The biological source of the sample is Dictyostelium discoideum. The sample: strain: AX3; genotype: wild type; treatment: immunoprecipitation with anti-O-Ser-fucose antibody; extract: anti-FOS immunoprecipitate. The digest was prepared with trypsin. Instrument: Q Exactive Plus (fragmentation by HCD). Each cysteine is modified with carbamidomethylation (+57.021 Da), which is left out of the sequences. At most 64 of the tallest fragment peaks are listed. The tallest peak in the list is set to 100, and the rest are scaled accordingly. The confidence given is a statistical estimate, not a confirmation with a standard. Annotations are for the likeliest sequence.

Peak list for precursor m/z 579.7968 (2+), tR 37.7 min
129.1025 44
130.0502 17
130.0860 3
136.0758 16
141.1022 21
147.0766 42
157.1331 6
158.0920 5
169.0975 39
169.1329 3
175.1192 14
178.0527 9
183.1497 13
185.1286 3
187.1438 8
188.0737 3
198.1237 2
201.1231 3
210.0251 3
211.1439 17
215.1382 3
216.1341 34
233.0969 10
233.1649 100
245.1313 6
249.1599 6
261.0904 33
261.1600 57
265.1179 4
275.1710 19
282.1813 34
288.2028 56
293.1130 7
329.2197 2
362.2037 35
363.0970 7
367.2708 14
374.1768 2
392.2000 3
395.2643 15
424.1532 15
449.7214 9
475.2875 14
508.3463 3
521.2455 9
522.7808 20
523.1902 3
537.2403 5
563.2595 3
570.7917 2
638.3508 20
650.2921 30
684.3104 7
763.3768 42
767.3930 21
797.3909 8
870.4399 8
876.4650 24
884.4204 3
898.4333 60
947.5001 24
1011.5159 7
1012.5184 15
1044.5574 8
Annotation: 147.0766: y1, 275.1710: y2, 362.2037: y3, 475.2875: y4, 638.3508: y5, 767.3930: y6, 898.4333: y7, 449.7214: y7(2+), 1011.5159: y8, 261.1600: b2, 392.2000: b3, 521.2455: b4, 684.3104: b5, 797.3909: b6, 884.4204: b7, 1012.5184: b8, 130.0502: y1-NH3, 233.1649: a2, 570.7917: p-H2O(2+), 198.1237: int(SK-H2O), 201.1231: int(IS), 216.1341: int(SK), 233.0969: int(ME-CO), 245.1313: int(LM), 261.0904: int(ME), 265.1179: int(EY-CO), 293.1130: int(EY), 329.2197: int(ISK), 374.1768: int(LME), 424.1532: int(MEY), 537.2403: int(LMEY), 136.0758: imm Y
Candidate sequences:
1. FLMEYISKQ | confident
Mods: none
Calculated monoisotopic mass: 1157.5791 Da
Precursor error: -0.0 ppm
Share of listed intensity explained: 55%
Organism: Dictyostelium discoideum
Probable second peptide in the scan: LPAIISCDLR/2 at m/z 579.32, with 175.1192: y1, 211.1439: b2, 282.1813: b3, 288.2028: y2, 395.2643: b4, 508.3463: b5, 563.2595: y4, 650.2921: y5, 763.3768: y6, 870.4399: b8, 876.4650: y7, 947.5001: y8, 1044.5574: y9